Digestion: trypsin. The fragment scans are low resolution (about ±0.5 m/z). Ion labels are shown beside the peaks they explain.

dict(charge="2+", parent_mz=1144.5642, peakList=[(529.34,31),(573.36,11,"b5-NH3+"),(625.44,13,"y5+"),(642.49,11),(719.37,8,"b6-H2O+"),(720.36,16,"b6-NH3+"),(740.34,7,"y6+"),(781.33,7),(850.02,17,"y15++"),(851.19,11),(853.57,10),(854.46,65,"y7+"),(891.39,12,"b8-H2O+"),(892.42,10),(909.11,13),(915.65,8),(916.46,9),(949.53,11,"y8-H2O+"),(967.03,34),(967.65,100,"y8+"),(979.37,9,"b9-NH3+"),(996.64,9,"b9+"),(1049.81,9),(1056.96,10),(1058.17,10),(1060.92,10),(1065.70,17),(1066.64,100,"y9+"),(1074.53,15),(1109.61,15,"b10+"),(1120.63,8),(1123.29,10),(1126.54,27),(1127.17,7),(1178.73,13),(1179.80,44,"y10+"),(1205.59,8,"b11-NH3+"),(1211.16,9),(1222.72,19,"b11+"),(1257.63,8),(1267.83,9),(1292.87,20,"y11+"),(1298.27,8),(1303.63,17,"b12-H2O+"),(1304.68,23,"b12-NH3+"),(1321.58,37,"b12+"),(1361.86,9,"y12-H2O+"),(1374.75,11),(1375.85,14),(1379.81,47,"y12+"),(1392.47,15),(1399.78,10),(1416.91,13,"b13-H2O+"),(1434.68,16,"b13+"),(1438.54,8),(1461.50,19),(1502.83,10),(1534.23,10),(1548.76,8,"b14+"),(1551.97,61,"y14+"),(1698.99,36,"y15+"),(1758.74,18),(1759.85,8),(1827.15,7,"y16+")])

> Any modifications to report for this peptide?
Reportable modification: yes; a heavy SILAC label on K20.

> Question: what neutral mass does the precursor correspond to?
Mass (neutral) 2287.114 Da, computed as (m/z − 1.00728) × 2.

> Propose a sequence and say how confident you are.
QDMSQFGDSLLVINDEEIVK[Label:13C(6)15N(2)]
Assignment confidence: 0.99

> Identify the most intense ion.
It is y8+ at m/z 967.65: the last 8 residues (INDEEIVK), charge 1+.

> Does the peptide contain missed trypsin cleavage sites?
No missed cleavages.